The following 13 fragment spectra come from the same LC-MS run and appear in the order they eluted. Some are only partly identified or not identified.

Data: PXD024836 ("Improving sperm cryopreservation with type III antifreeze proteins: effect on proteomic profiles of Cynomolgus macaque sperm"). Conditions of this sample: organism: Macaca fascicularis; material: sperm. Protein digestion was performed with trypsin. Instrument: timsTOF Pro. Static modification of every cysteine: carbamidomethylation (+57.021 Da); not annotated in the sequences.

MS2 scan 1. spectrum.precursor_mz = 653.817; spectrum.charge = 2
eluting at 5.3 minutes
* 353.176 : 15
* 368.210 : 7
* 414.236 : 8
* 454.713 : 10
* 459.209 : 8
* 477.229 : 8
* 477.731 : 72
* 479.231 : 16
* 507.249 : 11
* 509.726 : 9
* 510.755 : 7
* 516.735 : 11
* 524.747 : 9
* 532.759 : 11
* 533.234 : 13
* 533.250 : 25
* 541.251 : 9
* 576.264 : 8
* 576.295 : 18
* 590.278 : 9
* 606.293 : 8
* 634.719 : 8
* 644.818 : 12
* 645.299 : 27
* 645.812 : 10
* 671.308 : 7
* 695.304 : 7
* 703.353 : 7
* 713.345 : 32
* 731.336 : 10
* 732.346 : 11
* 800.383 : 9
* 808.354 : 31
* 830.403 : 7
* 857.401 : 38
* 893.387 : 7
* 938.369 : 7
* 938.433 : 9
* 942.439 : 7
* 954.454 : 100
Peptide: (pyro)-ELQPGSHVQSDK (70%); or anything else (30%)
Assignments: 954.45 (y9); 477.73 (y9++); 857.40 (y8); 713.35 (y6); 645.30 (parent-NH3++); 533.25 (y10-NH3++); 576.30 (y5); 353.18 (b3); 644.82 (parent-H2O++); 532.76 (y10-H2O++); 507.25 (b5); 731.34 (b7); 800.38 (y7); 459.21 (y4-H2O); 576.26 (b6-H2O); 606.29 (int. PGSHVQ); 477.23 (y4); 830.40 (b8)

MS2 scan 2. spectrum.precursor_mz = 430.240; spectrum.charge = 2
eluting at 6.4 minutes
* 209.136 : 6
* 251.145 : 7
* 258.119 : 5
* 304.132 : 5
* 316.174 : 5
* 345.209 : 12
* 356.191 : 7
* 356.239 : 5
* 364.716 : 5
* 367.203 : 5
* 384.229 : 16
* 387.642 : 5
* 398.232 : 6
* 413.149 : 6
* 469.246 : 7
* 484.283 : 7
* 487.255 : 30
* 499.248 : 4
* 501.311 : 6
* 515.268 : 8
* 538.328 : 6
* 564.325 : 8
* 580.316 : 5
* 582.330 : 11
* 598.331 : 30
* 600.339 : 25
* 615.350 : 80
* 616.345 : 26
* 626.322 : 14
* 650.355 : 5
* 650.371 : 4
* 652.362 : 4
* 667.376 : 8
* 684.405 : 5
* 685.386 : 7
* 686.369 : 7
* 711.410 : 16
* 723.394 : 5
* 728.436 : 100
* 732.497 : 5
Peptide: MLNRPTK (98%)
Calculated monoisotopic mass: 858.4746 Da
Intensity explained: 54%
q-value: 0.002
Assignments: 728.44 (y6); 615.35 (y5); 598.33 (y5-NH3); 384.23 (int. LNR); 711.41 (y6-NH3); 345.21 (y3); 515.27 (b4); 469.25 (int. NRPT); 484.28 (y4-NH3); 501.31 (y4); 364.72 (y6++)

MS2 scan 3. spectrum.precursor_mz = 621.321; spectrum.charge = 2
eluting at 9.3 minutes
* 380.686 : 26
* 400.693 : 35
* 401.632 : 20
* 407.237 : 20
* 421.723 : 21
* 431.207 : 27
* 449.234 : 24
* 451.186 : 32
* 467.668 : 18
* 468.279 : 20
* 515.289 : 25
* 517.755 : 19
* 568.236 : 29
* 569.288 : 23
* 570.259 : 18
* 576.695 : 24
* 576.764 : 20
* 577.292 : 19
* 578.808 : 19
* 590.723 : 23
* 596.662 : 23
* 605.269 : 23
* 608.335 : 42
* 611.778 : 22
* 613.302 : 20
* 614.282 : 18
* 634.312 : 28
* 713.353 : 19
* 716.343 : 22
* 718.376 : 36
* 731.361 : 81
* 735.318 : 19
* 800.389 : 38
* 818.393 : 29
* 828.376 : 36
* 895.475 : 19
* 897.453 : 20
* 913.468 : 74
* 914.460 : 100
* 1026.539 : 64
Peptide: SQLLS(-h2o)PGQTSNK (90%)
Calculated monoisotopic mass: 1240.6412 Da
Intensity explained: 39%
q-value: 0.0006
Assignments: 731.36 (y7); 913.47 (y9); 1026.54 (y10); 608.34 (b6); 800.39 (y8); 400.69 (y8++); 634.31 (y6); 449.23 (y4); 569.29 (y11-NH3++); 713.35 (y7-H2O); 895.48 (y9-H2O); 577.29 (y5)

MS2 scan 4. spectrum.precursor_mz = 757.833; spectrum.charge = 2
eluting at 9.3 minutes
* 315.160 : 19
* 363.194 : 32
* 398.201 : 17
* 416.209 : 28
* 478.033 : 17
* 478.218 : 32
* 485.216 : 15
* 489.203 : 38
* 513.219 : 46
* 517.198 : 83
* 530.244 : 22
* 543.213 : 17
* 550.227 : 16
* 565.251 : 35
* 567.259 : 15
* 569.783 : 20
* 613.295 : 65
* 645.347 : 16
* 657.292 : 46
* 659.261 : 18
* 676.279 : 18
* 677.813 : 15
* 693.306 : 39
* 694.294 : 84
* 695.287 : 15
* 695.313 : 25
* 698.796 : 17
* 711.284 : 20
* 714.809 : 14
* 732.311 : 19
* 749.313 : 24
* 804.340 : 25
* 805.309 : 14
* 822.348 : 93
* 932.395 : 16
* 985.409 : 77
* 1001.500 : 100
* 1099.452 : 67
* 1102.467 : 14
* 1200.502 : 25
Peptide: SNLTNYQESN(deam)TSR (99%)
Calculated monoisotopic mass: 1513.6645 Da
Intensity explained: 59%
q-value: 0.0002
Assignments: 822.35 (y7); 694.29 (y6); 985.41 (y8); 1099.45 (y9); 657.29 (y11++); 513.22 (b5-NH3); 693.31 (b6); 565.25 (y5); 363.19 (y3); 478.22 (y4); 416.21 (b4); 804.34 (b7-NH3); 1200.50 (y10); 749.31 (parent-NH3++); 530.24 (b5); 315.16 (b3); 676.28 (y6-H2O); 398.20 (b4-H2O); 550.23 (y9++); 932.40 (b8-H2O); 805.31 (y7-NH3)

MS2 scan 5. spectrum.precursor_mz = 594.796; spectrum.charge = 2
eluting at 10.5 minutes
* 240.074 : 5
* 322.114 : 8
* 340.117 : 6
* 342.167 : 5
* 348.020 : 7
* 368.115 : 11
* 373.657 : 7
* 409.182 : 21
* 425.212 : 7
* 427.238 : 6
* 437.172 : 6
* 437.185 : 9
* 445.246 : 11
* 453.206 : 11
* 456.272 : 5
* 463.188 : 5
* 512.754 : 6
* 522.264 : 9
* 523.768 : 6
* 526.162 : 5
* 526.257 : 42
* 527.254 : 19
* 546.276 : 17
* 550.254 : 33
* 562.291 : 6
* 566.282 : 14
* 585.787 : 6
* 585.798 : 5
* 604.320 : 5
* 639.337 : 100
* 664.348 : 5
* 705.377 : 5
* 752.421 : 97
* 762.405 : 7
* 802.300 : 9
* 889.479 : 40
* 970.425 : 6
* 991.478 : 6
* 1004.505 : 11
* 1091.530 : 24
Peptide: PSDHLITSYR (99%)
Calculated monoisotopic mass: 1187.5935 Da
Intensity explained: 67%
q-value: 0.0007
Assignments: 639.34 (y5); 752.42 (y6); 526.26 (y4); 889.48 (y7); 550.25 (b5); 1091.53 (y9); 546.28 (y9++); 453.21 (int. SDHL); 1004.51 (y8); 445.25 (y7++); 522.26 (a5); 425.21 (y3); 437.17 (b4); 585.80 (parent-H2O++)

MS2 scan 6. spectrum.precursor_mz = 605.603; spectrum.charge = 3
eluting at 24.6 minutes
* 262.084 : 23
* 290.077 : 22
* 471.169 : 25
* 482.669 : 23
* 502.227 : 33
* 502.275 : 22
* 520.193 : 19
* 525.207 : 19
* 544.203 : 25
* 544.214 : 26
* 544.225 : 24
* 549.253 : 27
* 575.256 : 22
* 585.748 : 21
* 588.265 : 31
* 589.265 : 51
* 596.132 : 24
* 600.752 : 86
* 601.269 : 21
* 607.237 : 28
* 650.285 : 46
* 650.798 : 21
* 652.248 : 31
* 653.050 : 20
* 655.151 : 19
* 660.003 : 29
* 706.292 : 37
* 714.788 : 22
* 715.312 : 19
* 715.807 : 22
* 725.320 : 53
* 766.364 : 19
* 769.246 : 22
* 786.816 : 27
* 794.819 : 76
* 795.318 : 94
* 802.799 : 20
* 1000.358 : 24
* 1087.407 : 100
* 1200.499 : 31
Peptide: ILCEVLSCDHN(deam)GGSPR (40%); or anything else (60%)
Assignments: 1087.41 (y10); 795.32 (y14++ iso1); 600.75 (y11++); 794.82 (y14++); 725.32 (y7); 650.29 (y12++); 706.29 (y13-NH3++); 502.23 (int. LCEV); 588.27 (y6); 1200.50 (y11); 544.21 (y10++)

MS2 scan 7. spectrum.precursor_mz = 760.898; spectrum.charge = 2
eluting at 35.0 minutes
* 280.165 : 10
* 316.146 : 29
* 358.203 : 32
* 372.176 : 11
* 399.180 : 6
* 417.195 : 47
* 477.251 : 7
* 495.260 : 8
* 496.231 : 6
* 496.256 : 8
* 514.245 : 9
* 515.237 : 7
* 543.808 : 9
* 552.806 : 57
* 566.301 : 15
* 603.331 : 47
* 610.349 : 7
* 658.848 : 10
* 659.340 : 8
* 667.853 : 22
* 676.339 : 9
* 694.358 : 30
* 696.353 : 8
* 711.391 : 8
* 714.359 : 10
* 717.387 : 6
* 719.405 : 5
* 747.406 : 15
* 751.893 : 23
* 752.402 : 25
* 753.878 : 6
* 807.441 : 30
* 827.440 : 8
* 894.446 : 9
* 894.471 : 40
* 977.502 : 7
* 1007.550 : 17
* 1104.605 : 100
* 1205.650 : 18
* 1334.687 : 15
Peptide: SVETPLSIQAHPNK (99%)
Calculated monoisotopic mass: 1519.7995 Da
Intensity explained: 84%
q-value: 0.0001
Assignments: 1104.61 (y10); 552.81 (y10++); 603.33 (y11++); 417.20 (b4); 894.47 (y8); 358.20 (y3); 807.44 (y7); 694.36 (y6); 316.15 (b3); 751.89 (parent-H2O++); 667.85 (y12++); 1205.65 (y11); 1007.55 (y9); 1334.69 (y12); 566.30 (y5); 658.85 (y12-H2O++); 714.36 (b7); 514.25 (b5); 543.81 (y10-H2O++); 827.44 (b8); 495.26 (y4); 659.34 (y12-NH3++); 696.35 (b7-H2O); 610.35 (int. PLSIQA); 477.25 (y4-H2O); 717.39 (y13++); 496.23 (b5-H2O); 399.18 (b4-H2O)

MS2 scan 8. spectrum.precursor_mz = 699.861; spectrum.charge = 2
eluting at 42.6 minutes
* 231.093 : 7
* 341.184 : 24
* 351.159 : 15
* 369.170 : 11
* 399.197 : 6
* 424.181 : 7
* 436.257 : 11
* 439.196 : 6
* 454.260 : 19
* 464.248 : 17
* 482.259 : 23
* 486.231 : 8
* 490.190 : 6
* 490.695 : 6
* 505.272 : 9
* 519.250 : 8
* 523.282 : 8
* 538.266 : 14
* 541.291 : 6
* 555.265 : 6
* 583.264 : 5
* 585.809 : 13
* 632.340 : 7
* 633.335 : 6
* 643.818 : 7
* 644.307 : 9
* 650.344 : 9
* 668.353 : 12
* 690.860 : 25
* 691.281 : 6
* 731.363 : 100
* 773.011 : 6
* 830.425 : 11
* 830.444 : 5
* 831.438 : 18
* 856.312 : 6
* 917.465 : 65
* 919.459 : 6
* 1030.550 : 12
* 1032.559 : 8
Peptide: IDGT(-h2o)ISVPETWAK (30%); or ID(-h2o)GTISVPETWAK (10%); or anything else (60%)
The site of the modification is ambiguous.
Assignments, assuming the first: 731.36 (y6); 917.47 (y8); 690.86 (parent-H2O++); 482.26 (b5); 454.26 (a5); 464.25 (b5-H2O); 351.16 (b4-H2O); 585.81 (y11++); 1030.55 (y9); 668.35 (b7); 369.17 (b4); 505.27 (y4); 650.34 (b7-H2O); 231.09 (int. ET); 830.44 (y7)

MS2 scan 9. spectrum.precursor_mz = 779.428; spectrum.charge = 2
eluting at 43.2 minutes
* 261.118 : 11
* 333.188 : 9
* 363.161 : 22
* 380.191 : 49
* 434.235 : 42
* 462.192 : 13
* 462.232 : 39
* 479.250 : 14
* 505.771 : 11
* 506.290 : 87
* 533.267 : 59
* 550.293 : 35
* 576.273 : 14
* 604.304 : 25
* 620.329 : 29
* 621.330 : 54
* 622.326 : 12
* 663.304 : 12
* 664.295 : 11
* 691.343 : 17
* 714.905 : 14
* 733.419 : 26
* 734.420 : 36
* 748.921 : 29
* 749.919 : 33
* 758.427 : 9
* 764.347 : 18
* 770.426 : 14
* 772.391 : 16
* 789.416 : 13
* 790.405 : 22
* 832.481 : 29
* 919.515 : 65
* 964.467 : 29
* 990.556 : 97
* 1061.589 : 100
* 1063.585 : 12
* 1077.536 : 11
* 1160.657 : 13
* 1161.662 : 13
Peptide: EPK(carb)VAASVLNPYVK (90%)
Calculated monoisotopic mass: 1556.8562 Da
Intensity explained: 57%
Assignments: 1061.59 (y10); 990.56 (y9); 506.29 (y4); 919.52 (y8); 621.33 (b6-H2O); 380.19 (b3-H2O); 550.29 (b5-H2O); 620.33 (y5); 832.48 (y7); 733.42 (y6); 479.25 (b4-H2O); 770.43 (parent-H2O++); 714.91 (y13++); 1161.66 (y11 iso1); 1160.66 (y11); 622.33 (b6-NH3); 261.12 (int. PY)

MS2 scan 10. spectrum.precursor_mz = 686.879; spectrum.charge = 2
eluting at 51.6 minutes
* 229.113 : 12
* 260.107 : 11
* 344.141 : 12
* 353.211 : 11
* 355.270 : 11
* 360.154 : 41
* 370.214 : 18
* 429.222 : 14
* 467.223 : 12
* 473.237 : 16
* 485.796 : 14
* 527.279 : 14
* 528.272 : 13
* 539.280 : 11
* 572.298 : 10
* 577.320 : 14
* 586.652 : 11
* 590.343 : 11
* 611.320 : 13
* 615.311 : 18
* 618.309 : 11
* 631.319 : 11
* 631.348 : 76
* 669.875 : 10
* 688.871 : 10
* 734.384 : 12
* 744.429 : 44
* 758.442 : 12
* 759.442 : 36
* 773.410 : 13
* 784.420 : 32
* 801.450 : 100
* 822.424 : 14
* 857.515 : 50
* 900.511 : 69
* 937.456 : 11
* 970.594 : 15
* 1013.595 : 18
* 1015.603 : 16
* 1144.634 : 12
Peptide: EVMLVGIGDK(carb)IR (90%)
Calculated monoisotopic mass: 1371.7544 Da
Intensity explained: 52%
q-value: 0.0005
Assignments: 801.45 (y7); 631.35 (y5); 900.51 (y8); 744.43 (y6); 360.15 (b3); 784.42 (y7-NH3); 1013.60 (y9); 473.24 (b4); 611.32 (b6-H2O); 1144.63 (y10); 229.11 (b2); 572.30 (b5)

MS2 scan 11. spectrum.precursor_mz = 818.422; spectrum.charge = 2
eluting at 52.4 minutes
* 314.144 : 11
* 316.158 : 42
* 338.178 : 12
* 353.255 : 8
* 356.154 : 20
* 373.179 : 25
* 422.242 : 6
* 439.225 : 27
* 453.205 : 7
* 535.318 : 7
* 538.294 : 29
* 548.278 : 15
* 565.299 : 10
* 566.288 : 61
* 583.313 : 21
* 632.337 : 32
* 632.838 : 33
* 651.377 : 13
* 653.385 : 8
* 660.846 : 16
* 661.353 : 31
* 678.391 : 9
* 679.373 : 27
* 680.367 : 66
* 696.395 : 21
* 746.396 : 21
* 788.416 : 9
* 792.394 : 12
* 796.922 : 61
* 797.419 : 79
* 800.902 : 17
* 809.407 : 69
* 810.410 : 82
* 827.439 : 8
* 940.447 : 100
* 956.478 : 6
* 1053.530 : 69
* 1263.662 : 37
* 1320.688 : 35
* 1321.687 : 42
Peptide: SGK(carb)GPILMELQTYR (85%); or anything else (15%)
Calculated monoisotopic mass: 1634.8450 Da
Intensity explained: 75%
Assignments: 940.45 (y7); 810.41 (b8-NH3); 809.41 (y6); 1053.53 (y8); 680.37 (y5); 566.29 (b6-NH3); 1321.69 (y11 iso1); 316.16 (b3); 1263.66 (y10); 1320.69 (y11); 632.84 (y10++ iso1); 632.34 (y10++); 439.23 (y3); 679.37 (b7-NH3); 373.18 (b4); 746.40 (y12++); 583.31 (b6); 696.40 (b7); 356.15 (b4-NH3); 660.85 (y11++); 338.18 (y2); 565.30 (b6-H2O); 678.39 (b7-H2O); 827.44 (b8); 453.21 (b5-NH3); 956.48 (b9)

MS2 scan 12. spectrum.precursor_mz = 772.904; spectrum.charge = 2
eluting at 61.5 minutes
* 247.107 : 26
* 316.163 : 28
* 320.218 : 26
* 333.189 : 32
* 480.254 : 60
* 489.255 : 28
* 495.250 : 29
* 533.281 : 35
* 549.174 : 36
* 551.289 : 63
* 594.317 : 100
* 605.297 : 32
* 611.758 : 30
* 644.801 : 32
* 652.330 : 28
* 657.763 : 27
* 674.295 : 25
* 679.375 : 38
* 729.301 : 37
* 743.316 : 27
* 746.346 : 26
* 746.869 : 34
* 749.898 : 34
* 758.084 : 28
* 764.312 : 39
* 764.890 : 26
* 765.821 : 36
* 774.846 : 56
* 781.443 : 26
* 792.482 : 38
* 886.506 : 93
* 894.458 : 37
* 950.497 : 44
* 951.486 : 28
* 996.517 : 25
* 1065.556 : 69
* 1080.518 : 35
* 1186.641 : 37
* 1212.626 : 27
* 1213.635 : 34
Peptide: no peptide assigned

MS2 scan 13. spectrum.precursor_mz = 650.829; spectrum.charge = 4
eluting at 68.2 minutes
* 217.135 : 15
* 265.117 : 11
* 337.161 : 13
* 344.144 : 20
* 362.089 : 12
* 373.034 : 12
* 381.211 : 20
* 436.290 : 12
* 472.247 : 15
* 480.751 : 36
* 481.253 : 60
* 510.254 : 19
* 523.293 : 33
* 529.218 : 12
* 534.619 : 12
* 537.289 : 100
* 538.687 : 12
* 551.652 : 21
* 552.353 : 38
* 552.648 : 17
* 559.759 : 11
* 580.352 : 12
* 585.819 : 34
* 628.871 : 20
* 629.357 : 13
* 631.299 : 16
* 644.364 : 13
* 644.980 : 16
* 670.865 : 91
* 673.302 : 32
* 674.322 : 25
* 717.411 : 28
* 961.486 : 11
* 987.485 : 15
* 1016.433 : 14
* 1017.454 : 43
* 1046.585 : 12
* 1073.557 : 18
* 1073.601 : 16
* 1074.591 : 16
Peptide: IRPGGVHQDLPLGLMDDIYEFSK (90%)
Calculated monoisotopic mass: 2599.3105 Da
Intensity explained: 42%
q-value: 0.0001
Assignments: 537.29 (b10++); 670.87 (b13++); 480.75 (b9++); 585.82 (b11++); 717.41 (b7); 674.32 (y17+++); 381.21 (y3); 344.14 (int. DDI); 510.25 (y4); 337.16 (y5++); 580.35 (b6)